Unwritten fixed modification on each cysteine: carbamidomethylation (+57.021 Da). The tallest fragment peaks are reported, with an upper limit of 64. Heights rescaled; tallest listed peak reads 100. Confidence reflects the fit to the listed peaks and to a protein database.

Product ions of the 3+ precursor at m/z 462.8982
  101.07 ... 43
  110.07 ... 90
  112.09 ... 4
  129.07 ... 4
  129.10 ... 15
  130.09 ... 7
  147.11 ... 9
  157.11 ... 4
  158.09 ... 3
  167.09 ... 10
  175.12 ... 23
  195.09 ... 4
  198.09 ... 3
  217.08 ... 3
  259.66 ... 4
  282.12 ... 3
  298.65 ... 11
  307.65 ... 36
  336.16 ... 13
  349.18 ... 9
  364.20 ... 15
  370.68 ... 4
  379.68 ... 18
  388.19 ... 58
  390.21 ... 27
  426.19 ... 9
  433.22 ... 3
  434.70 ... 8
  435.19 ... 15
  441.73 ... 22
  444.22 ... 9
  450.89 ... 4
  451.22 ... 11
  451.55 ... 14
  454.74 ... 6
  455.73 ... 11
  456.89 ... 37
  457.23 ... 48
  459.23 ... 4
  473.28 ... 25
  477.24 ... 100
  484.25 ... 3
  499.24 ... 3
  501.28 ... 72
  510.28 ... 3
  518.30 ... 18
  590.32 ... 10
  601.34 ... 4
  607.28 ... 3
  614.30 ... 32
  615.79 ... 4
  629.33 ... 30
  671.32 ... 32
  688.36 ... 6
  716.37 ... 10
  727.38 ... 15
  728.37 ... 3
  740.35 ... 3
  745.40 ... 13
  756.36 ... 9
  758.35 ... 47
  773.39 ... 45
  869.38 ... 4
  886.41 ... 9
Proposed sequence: RSSGLQSGHSSQR 99%
PTMs: none
Calculated monoisotopic mass: 1385.6760 Da
Precursor error: -2.3 ppm
Matched intensity: 82%
Cleavages seen: 9 of 12
Protein match: AF4/FMR2 family member 4 (AFF4, Q9UHB7)
Position in protein: 123-135
Annotated peaks: imm Q at 101.07 | imm H at 110.07 | imm R-NH3 at 112.09 | y1-H2O at 157.11 | y1-NH3 at 158.09 | internal-GH-CO at 167.09 | y1 at 175.12 | internal-GH at 195.09 | internal-SGH at 282.12 | y5-H2O^2 at 298.65 | y5^2 at 307.65 | y6^2 at 336.16 | y7-H2O^2 at 370.68 | y7^2 at 379.68 | b4 at 388.19 | y3 at 390.21 | y8-H2O^2 at 434.70 | y8-NH3^2 at 435.19 | b9^2 at 455.73 | precursor-H2O^3 at 456.89 | precursor-NH3^3 at 457.23 | y4-H2O at 459.23 | a5 at 473.28 | y4 at 477.24 | b5-NH3 at 484.25 | b10^2 at 499.24 | b5 at 501.28 | a6 at 601.34 | y12-NH3^2 at 607.28 | y5 at 614.30 | y12^2 at 615.79 | b6 at 629.33 | y6 at 671.32 | b7 at 716.37 | y7-H2O at 740.35 | a8 at 745.40 | b8-NH3 at 756.36 | y7 at 758.35 | b8 at 773.39 | y8-NH3 at 869.38 | y8 at 886.41

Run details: The sample originates from Homo sapiens. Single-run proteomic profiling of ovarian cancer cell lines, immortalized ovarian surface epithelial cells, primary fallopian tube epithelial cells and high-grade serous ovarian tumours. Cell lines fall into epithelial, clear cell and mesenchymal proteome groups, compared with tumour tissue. Conditions of this sample: material: cell line; strain: TYKNUCP. Proteins were proteolysed with trypsin. Precursors were fragmented using HCD.